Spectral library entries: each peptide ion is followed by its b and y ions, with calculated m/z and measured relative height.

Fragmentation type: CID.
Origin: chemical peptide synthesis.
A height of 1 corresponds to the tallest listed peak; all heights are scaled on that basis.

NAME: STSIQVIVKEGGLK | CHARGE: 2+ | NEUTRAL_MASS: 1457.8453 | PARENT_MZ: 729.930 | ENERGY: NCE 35
m/z (Th)	I(rel)	annotation
260.197	0.02	y2
276.119	0.03	b3
317.218	0.02	y3
365.727	0.01	y7++
374.240	0.22	y4
389.203	0.06	b4
422.269	0.01	y8++
503.282	0.42	y5
517.262	0.03	b5
535.832	0.17	y10++
543.314	0.01	b10++
592.374	0.14	y11++
600.335	0.03	b12++
616.330	0.10	b6
631.377	0.43	y6
635.890	0.61	y12++
656.877	0.02	b13++
686.414	0.09	y13++
828.483	0.06	b8
843.530	1.00	y8
942.598	0.82	y9
956.578	0.79	b9
1070.657	0.64	y10
1085.620	0.18	b10
1142.642	0.04	b11
1183.741	0.05	y11
1199.663	0.02	b12
1270.773	0.05	y12
1312.747	0.09	b13

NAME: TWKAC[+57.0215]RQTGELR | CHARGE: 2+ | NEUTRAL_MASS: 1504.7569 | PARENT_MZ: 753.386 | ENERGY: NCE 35
m/z (Th)	I(rel)	annotation
288.134	0.56	b2
288.203	0.56	y2
402.203	0.01	b6++
416.229	0.02	b3
417.246	0.16	y3
430.241	0.02	y7++
466.232	0.01	b7++
474.267	0.04	y4
487.266	0.05	b4
510.256	0.02	y8++
516.756	0.02	b8++
545.267	0.06	b9++
545.775	0.03	y9++
575.315	0.10	y5
609.788	0.12	b10++
609.822	0.12	y10++
647.297	0.32	b5
666.330	0.06	b11++
702.862	0.09	y11++
703.373	0.19	y6
803.398	0.12	b6
859.474	0.01	y7
931.457	0.06	b7
1019.505	0.02	y8
1032.504	0.04	b8
1089.526	0.04	b9
1090.542	0.13	y9
1218.568	1.00	b10
1218.637	1.00	y10
1331.652	0.22	b11

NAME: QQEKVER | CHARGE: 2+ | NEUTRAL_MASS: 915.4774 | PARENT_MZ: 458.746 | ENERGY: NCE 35
m/z (Th)	I(rel)	annotation
175.119	0.46	y1
257.124	0.38	b2
266.166	0.13	y4++
304.162	0.09	y2
307.169	0.03	b5++
386.167	0.32	b3
394.717	0.39	y6++
403.230	1.00	y3
514.262	0.11	b4
531.325	0.43	y4
613.330	0.17	b5
660.367	0.10	y5
742.373	0.13	b6
788.426	0.55	y6

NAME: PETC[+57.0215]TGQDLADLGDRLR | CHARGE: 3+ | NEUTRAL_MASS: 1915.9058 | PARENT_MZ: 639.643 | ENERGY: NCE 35
m/z (Th)	I(rel)	annotation
222.656	0.05	y3++
227.103	0.07	b2
280.169	0.01	y4++
288.203	0.01	y2
308.680	0.01	y5++
328.150	0.02	b3
365.222	0.13	y6++
422.735	0.01	y7++
444.304	0.02	y3
458.254	0.01	y8++
488.181	0.02	b4
514.796	0.09	y9++
559.331	0.01	y4
572.309	0.03	y10++
589.229	0.02	b5
616.353	0.01	y5
646.250	0.01	b6
664.849	0.14	y12++
715.373	0.13	y13++
729.437	0.04	y6
774.309	0.01	b7
795.389	0.20	y14++
844.464	0.01	y7
845.912	1.00	y15++
889.336	0.03	b8
910.434	0.18	y16++
915.501	0.01	y8
1002.420	0.01	b9
1028.585	0.01	y9
1073.457	0.01	b10
1143.612	0.01	y10
1188.484	0.02	b11
1301.568	0.01	b12
1358.589	0.01	b13
1473.616	0.01	b14

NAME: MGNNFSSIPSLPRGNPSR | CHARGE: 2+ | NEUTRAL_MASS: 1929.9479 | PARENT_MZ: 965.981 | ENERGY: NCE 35
m/z (Th)	I(rel)	annotation
303.112	0.01	b3
359.204	0.06	y3
417.155	0.02	b4
473.247	0.02	y4
492.273	0.01	y9++
530.268	0.15	y5
540.799	0.08	y10++
564.224	0.05	b5
597.341	0.04	y11++
640.857	0.02	y12++
651.255	0.05	b6
684.373	0.06	y13++
686.369	0.07	y6
701.351	0.06	b13++
729.862	0.05	b14++
738.288	0.04	b7
757.907	0.09	y14++
783.422	0.11	y7
786.883	0.04	b15++
814.929	0.08	y15++
835.409	0.07	b16++
851.372	0.09	b8
896.506	0.07	y8
900.461	0.10	y17++
948.424	1.00	b9
983.538	0.02	y9
1035.456	0.03	b10
1080.591	0.21	y10
1148.541	0.02	b11
1193.675	0.02	y11
1245.593	0.02	b12
1280.707	0.05	y12
1367.739	0.01	y13
1401.694	0.09	b13
1458.716	0.03	b14
1514.807	0.01	y14
1572.759	0.06	b15
1628.850	0.01	y15
1669.812	0.01	b16
1756.844	0.13	b17

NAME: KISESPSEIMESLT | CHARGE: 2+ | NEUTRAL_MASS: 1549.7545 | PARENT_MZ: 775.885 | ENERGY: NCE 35
m/z (Th)	I(rel)	annotation
233.150	0.04	y2
242.186	0.02	b2
320.182	0.02	y3
329.218	0.04	b3
365.193	0.02	b7++
449.224	0.05	y4
458.261	0.11	b4
486.256	0.01	b9++
545.293	0.17	b5
551.776	0.04	b10++
580.265	0.15	y5
616.297	0.07	b11++
642.346	0.10	b6
659.813	0.30	b12++
693.349	0.27	y6
716.355	1.00	b13++
729.378	0.09	b7
822.391	0.02	y7
858.420	0.17	b8
909.423	0.05	y8
971.504	0.37	b9
1006.476	0.17	y9
1093.508	0.11	y10
1102.545	0.16	b10
1222.551	0.02	y11
1231.588	0.19	b11
1309.583	0.05	y12
1318.620	0.12	b12
1422.667	0.01	y13
1431.704	0.01	b13

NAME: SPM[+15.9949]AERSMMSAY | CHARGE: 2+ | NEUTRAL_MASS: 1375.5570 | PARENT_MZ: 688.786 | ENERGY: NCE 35
m/z (Th)	I(rel)	annotation
253.118	0.08	y2
332.127	0.02	b3
340.150	0.10	y3
344.658	0.01	b6++
388.174	0.01	b7++
403.165	0.05	b4
423.186	0.01	y7++
453.694	0.03	b8++
471.191	0.13	y4
519.214	0.12	b9++
532.207	0.05	b5
562.730	0.24	b10++
596.743	0.05	y10++
598.249	1.00	b11++
602.231	0.04	y5
645.270	0.07	y11++
688.308	0.01	b6
775.340	0.04	b7
845.364	0.05	y7
906.381	0.21	b8
974.407	0.04	y8
1037.421	0.42	b9
1045.444	0.06	y9
1124.453	0.15	b10
1192.479	0.02	y10
1195.490	0.08	b11
1289.532	0.01	y11

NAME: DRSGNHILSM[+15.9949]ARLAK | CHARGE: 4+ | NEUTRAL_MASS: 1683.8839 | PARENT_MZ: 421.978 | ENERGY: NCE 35
m/z (Th)	I(rel)	annotation
147.113	0.04	y1
166.121	0.01	y3++
180.087	0.01	b3++
218.150	0.02	y2
223.102	0.01	b6+++
235.807	0.01	y6+++
244.171	0.01	y4++
260.796	0.01	b7+++
272.135	0.02	b2
298.491	0.01	b8+++
302.513	0.01	y8+++
331.234	0.01	y3
334.149	0.68	b6++
340.207	0.04	y9+++
353.207	0.03	y6++
359.167	0.01	b3
376.514	0.12	b10+++
385.894	0.15	y10+++
390.691	0.32	b7++
396.723	0.16	y7++
400.193	0.03	b11+++
416.189	0.01	b4
423.908	0.01	y11+++
447.233	0.07	b8++
452.226	0.08	b12+++
453.266	1.00	y8++
471.926	0.05	y13+++
487.335	0.03	y4
489.921	0.10	b13+++
490.749	0.04	b9++
509.808	0.32	y9++
513.600	0.32	b14+++
523.960	0.06	y14+++
530.232	0.14	b5
558.372	0.04	y5
564.267	0.10	b10++
635.358	0.01	y11++
667.291	0.26	b6
705.408	0.02	y6
707.385	0.01	y13++
734.378	0.02	b13++
780.375	0.01	b7
785.436	0.01	y14++
792.440	0.03	y7
893.459	0.01	b8
905.524	0.01	y8

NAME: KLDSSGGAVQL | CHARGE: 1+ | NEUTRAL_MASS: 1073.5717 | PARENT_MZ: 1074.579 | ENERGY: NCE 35
m/z (Th)	I(rel)	annotation
357.213	0.04	b3
359.229	0.02	y3
444.245	0.01	b4
487.287	0.01	y5
531.277	0.04	b5
544.309	0.01	y6
588.299	0.06	b6
631.341	0.03	y7
645.320	0.08	b7
716.357	0.44	b8
718.373	0.08	y8
815.426	1.00	b9
833.400	0.01	y9
943.484	0.66	b10
946.484	0.06	y10